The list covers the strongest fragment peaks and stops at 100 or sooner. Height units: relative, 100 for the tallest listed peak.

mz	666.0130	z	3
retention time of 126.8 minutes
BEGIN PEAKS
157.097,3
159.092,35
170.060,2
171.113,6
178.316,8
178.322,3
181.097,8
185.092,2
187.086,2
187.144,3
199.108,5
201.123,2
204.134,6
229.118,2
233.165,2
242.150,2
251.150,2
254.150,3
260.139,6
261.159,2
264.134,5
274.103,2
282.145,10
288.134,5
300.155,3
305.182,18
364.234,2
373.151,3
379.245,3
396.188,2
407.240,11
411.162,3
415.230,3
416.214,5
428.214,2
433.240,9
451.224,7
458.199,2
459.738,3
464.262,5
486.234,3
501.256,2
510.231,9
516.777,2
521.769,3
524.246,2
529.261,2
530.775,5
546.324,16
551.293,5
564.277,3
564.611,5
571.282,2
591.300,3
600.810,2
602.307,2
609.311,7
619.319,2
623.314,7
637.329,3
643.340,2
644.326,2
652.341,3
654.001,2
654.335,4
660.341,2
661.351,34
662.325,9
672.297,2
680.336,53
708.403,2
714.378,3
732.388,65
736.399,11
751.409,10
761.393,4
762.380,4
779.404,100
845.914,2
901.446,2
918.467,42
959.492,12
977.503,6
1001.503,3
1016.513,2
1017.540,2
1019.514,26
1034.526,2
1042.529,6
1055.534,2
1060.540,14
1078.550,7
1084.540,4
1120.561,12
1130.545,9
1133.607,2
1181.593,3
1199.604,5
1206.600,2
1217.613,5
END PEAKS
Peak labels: 204.134 [y2], 305.182 [y3], 433.240 [y4], 546.324 [y5], 661.351 [y6], 732.388 [y7], 918.467 [y8], 459.738 [y8(2+)], 1019.514 [y9], 1120.561 [y10], 1217.613 [y11], 609.311 [y11(2+)], 157.097 [b1], 407.240 [b3], 464.262 [b4], 551.293 [b5], 680.336 [b6], 779.404 [b7], 977.503 [b9], 1078.550 [b10], 415.230 [y4-H2O], 416.214 [y4-NH3], 643.340 [y6-H2O], 644.326 [y6-NH3], 714.378 [y7-H2O], 901.446 [y8-NH3], 451.224 [y8-NH3(2+)], 1001.503 [y9-H2O], 501.256 [y9-H2O(2+)], 1199.604 [y11-H2O], 662.325 [b6-H2O], 761.393 [b7-H2O], 959.492 [b9-H2O], 1060.540 [b10-H2O], 530.775 [b10-H2O(2+)], 379.245 [a3], 652.341 [a6], 751.409 [a7], 171.113 [internal PT-CO], 181.097 [internal PT-H2O], 199.108 [internal PT], 201.123 [internal EV-CO], 229.118 [internal EV], 242.150 [internal LQ], 251.150 [internal LH], 260.139 [internal TW-CO], 274.103 [internal GSE], 282.145 [internal PTT-H2O], 288.134 [internal TW], 300.155 [internal PTT], 373.151 [internal WAD], 411.162 [internal HGSE], 428.214 [internal ADLQ], 486.234 [internal PTTW], 672.297 [internal PTTWAD], 159.092 [W immonium]
Candidates:
* [+43.0058]-LLHGSEVPTTWADLQTGK, 85%
PTMs: carbamylation on the N-terminus; Intensity explained: 81%; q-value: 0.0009; Observed mass: 1995.017 Da; Order not shown by the fragments: L2-H3, G17-K18

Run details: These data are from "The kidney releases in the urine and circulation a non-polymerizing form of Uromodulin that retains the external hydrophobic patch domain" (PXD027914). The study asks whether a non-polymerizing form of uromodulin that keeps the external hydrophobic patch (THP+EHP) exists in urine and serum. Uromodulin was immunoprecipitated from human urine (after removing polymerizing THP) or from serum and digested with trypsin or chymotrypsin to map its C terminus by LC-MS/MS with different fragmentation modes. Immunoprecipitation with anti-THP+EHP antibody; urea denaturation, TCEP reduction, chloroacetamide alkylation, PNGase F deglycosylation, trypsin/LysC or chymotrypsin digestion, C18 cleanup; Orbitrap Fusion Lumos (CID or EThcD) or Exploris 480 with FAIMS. Proteolytic enzyme: trypsin. Fragmentation | HCD.